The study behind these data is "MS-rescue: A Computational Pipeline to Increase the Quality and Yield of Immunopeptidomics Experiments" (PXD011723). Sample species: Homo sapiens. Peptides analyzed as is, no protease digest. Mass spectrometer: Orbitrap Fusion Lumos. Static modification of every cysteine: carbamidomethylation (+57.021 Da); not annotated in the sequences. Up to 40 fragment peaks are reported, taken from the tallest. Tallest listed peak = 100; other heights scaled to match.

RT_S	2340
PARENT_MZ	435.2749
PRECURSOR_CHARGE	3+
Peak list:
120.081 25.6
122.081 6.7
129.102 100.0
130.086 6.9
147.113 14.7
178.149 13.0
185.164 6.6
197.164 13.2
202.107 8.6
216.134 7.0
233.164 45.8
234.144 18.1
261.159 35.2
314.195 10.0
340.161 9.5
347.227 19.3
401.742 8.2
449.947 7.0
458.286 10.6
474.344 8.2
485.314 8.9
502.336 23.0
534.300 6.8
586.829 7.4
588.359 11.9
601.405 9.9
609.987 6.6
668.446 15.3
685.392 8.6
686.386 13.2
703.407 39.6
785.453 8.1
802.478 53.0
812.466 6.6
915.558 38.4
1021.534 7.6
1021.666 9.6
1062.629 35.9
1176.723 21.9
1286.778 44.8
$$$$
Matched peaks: y1 +K = 147.113, y2 +S = 234.144, y3 +I = 347.227, y6 +NNK = 703.407, y7 +V = 802.478, y7++ = 401.742, y8 +L = 915.558, y8++ = 458.286, y9 +F = 1062.629, y10++ +L = 588.359, b4 = 502.336, b5 +V = 601.405, y1-H2O = 129.102, y1-NH3 = 130.086, y2-H2O = 216.134, y6-H2O = 685.392, y6-NH3 = 686.386, y7-NH3 = 785.453, b4-NH3 = 485.314, b7-NH3 = 812.466, a4 = 474.344, int. LF-CO = 233.164, int. LF = 261.159, imm. F = 120.081
Putative peptide: KLFLVNNKISK
ID confidence: very strong
Mods: none | Error: +0.4 ppm | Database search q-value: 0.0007 | Organism: Homo sapiens | Residues the ladder does not order: N6-K8